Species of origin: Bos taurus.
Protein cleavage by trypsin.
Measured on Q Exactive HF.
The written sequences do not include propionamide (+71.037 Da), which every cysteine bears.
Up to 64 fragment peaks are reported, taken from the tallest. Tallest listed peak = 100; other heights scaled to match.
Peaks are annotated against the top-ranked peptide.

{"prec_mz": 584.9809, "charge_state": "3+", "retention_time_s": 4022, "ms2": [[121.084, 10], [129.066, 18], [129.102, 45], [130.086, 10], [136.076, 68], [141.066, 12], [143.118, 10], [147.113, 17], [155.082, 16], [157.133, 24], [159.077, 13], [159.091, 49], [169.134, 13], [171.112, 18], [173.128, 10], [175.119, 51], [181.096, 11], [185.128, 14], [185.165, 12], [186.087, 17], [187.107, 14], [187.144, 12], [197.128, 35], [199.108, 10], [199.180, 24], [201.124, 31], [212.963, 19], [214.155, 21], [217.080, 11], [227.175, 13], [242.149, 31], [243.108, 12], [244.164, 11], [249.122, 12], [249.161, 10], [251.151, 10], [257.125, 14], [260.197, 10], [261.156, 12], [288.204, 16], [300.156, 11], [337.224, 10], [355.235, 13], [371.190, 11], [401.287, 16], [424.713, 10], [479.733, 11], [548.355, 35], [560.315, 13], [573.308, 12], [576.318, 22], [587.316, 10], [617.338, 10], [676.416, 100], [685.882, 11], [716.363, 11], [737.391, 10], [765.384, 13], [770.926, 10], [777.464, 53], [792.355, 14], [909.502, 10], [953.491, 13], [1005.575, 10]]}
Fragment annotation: 175.119 y1 +R, 288.204 y2 +I, 401.287 y3 +L, 548.355 y4 +F, 676.416 y6 +GA, 777.464 y7 +T, 242.149 b2 +QL, 355.235 b3 +L, 337.224 b3-H2O, 587.316 b5-H2O, 716.363 b6-H2O, 214.155 a2, 136.076 Y immonium
Candidate peptides: {"QLLYSENQTGAFLIR": "99%"}
Mods: none; Calculated mass: 1751.9206 Da; Mass error: +0.1 ppm; Bonds covered: 8 of 14; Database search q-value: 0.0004; Organism: Bos taurus; Stretches of unproven order: Q1-L2, Y4-Q8, G10-A11